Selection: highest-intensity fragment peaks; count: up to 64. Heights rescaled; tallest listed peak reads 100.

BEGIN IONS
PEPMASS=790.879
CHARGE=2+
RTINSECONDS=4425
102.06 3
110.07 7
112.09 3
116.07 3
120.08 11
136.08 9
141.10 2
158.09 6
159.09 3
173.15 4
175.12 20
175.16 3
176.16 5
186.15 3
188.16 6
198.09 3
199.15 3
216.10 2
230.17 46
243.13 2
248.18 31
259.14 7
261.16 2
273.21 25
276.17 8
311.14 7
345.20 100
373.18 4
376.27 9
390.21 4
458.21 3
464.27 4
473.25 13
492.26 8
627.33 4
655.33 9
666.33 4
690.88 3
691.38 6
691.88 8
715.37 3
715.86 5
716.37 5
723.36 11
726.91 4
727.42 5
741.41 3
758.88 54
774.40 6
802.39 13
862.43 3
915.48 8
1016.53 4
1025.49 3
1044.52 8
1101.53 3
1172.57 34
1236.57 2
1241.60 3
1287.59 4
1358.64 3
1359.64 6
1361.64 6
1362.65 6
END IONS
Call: [TMT6plex]-N[Deamidated]FYFLEM[Oxidation]NTR (almost certain)
PTMs: a TMT 6/10/11-plex tag on the N-terminus, deamidation on N1 and oxidation on M7
Elemental formula: C69[13C]4H106N15[15N]O21S
Theoretical neutral mass: 1579.7544 Da
Matched intensity: 67%
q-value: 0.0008
Taxon: Mus musculus
Assignments: b1+ at 345.20; prec-CH4SO++ at 758.88; intact tag at 230.17; y9-CH4SO+ at 1172.57; y1+ at 175.12; b4+ at 802.39; y4-CH4SO+ at 473.25; Imm-F at 120.08; b3+ at 655.33; Imm-Y at 136.08; b5+ at 915.48; b6+ at 1044.52; y2+ at 276.17; b2+ at 492.26; y2-NH3+ at 259.14; a4+ at 774.40; y1-NH3+ at 158.09; y3+ at 390.21; y3-NH3+ at 373.18; a2+ at 464.27; b8-H2O+ at 1287.59; a6+ at 1016.53; a3+ at 627.33; Imm-R-NH3 at 112.09; y7-CH4SO+ at 862.43; y6-CH4SO+ at 715.37; b8-CH4SO+ at 1241.60; int. FYF at 458.21; Imm-E at 102.06; y9+ at 1236.57

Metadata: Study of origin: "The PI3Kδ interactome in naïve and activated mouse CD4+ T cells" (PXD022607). Source organism: Mus musculus. Experimental condition: material: CD4+ T cell blasts; extract: streptavidin affinity purification; mixed: p110δ-AviTag vs control pull-down, unstimulated vs TCR-stimulated. Proteolytic enzyme: trypsin. Spectra were recorded on Q Exactive Plus using HCD fragmentation.